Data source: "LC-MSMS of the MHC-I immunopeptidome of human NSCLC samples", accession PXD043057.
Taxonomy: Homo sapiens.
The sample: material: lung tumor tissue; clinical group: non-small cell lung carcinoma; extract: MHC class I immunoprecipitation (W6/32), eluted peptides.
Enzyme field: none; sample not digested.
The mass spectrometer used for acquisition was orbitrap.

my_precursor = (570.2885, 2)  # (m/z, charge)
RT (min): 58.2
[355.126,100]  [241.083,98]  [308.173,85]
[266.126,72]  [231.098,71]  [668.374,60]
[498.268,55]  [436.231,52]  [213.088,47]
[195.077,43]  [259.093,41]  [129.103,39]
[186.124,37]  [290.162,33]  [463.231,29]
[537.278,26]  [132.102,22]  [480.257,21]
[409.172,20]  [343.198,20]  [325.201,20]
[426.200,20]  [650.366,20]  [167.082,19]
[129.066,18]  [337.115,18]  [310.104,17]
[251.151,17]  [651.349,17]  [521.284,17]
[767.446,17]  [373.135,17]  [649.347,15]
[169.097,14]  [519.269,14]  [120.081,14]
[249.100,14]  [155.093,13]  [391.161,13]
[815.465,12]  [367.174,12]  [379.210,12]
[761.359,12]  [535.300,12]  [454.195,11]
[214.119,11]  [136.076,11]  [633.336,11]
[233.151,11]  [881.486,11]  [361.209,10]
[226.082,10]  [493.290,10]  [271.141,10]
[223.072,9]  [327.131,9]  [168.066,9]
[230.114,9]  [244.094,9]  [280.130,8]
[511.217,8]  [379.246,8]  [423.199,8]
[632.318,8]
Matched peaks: 132.10: y1, 233.15: y2, 361.21: y3, 498.27: y4, 668.37: y6, 767.45: y7, 881.49: y8, 259.09: b2, 373.14: b3, 343.20: y3-H2O, 480.26: y4-H2O, 650.37: y6-H2O, 651.35: y6-NH3, 241.08: b2-H2O, 355.13: b3-H2O, 454.20: b4-H2O, 511.22: b5-H2O, 761.36: b7-H2O, 231.10: a2, 186.12: int NV-CO, 214.12: int NV, 226.08: int EN-H2O, 230.11: int QT, 244.09: int EN, 251.15: int LH, 266.13: int HQ, 271.14: int NVG, 308.17: int GLH, 367.17: int HQT, 379.21: int LHQ, 436.23: int GLHQ
Proposed sequence: EENVGLHQTL
Posterior probability: 99%
Molecular formula: C48H78N14O18 | Precursor error: +0.5 ppm | Share of listed intensity explained: 62% | From protein: Tropomyosin alpha-4 chain (TPM4, P67936) | Taxon: Homo sapiens | Neutral mass: 1138.562 Da | Residues the ladder does not order: G5-L6